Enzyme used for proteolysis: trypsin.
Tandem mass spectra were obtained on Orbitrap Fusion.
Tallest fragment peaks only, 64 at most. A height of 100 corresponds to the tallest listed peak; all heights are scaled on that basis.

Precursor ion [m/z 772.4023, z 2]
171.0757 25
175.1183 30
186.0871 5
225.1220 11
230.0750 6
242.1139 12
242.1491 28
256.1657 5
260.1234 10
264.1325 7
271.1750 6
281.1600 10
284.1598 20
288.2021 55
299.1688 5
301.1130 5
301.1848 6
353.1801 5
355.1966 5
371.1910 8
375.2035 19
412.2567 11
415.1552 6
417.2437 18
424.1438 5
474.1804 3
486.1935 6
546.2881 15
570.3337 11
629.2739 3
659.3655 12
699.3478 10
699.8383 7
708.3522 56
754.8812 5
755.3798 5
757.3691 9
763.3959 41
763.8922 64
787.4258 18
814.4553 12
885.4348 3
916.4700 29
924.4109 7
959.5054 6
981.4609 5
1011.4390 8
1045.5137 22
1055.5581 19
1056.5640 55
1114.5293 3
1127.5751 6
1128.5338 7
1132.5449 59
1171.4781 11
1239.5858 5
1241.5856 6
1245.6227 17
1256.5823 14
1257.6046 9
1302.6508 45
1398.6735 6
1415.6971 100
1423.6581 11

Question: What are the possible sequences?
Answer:
- KP[+15.9949]GLSEEQIEEIR - fairly high, 90%

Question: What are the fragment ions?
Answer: int. P[+15.9949]G (171.0757), y1 (175.1183), b2-NH3 (225.1220), b2 (242.1491), a3 (271.1750), b3-H2O (281.1600), int. P[+15.9949]GL (284.1598), y2 (288.2021), b3 (299.1688), int. EQI-H2O (353.1801), int. EQI (371.1910), b4 (412.2567), y3 (417.2437), int. SEEQ (474.1804), y4 (546.2881), int. P[+15.9949]GLSEE (629.2739), y5 (659.3655), y12-H2O^2 (699.3478), y12-NH3^2 (699.8383), y12^2 (708.3522), b7 (757.3691), precursor-H2O^2 (763.3959), precursor-NH3^2 (763.8922), y6 (787.4258), b8 (885.4348), y7 (916.4700), y8 (1045.5137), y9-H2O (1114.5293), y9 (1132.5449), y10 (1245.6227), y11 (1302.6508), y12-NH3 (1398.6735), y12 (1415.6971)

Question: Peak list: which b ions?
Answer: b2, b3, b4, b7 and b8.